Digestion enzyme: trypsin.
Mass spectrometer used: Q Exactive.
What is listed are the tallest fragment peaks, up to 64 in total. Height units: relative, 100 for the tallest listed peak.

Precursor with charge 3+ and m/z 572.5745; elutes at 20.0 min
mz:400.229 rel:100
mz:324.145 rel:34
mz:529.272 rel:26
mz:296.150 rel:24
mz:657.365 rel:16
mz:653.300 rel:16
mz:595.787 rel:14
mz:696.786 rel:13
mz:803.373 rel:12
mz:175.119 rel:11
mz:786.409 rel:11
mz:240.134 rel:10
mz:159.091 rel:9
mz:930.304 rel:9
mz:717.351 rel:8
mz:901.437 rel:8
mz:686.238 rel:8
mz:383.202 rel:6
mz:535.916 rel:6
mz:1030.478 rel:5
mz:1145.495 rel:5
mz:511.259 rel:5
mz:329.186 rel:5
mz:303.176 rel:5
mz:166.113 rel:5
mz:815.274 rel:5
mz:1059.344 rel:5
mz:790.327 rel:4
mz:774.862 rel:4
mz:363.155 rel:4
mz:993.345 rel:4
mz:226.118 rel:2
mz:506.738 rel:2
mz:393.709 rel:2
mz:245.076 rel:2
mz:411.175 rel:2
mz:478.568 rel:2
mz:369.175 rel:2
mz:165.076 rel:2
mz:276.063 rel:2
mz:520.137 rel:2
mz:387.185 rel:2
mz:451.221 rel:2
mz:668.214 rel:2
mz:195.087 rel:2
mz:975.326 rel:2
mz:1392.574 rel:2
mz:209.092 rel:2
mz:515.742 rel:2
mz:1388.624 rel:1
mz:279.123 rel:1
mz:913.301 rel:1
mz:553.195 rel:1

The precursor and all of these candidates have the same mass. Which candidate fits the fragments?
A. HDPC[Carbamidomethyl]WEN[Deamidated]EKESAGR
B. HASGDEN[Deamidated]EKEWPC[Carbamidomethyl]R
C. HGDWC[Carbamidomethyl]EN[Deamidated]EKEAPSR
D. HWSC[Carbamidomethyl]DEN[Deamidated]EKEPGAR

HWSC[Carbamidomethyl]DEN[Deamidated]EKEPGAR, labeled D. How many b and y ions does each candidate match? 2 for A, 1 for B, 2 for C and 21 for D.

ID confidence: confident, 99%
Ion assignments:
175.119 y1
303.176 y3
400.229 y4
529.272 y5
657.365 y6
329.186 y6++
786.409 y7
393.709 y7++
901.437 y8
451.221 y8++
1030.478 y9
515.742 y9++
1145.495 y10
1392.574 y12
696.786 y12++
324.145 b2
411.175 b3
686.238 b5
815.274 b6
930.304 b7
1059.344 b8
383.202 y4-NH3
511.259 y5-H2O
506.738 y9-H2O++
553.195 b4-H2O
296.150 a2
226.118 PGA internal
245.076 DE internal
276.063 C[Carbamidomethyl]D internal
369.175 EKE-H2O internal
387.185 EKE internal
520.137 C[Carbamidomethyl]DEN[Deamidated] internal
159.091 immonium W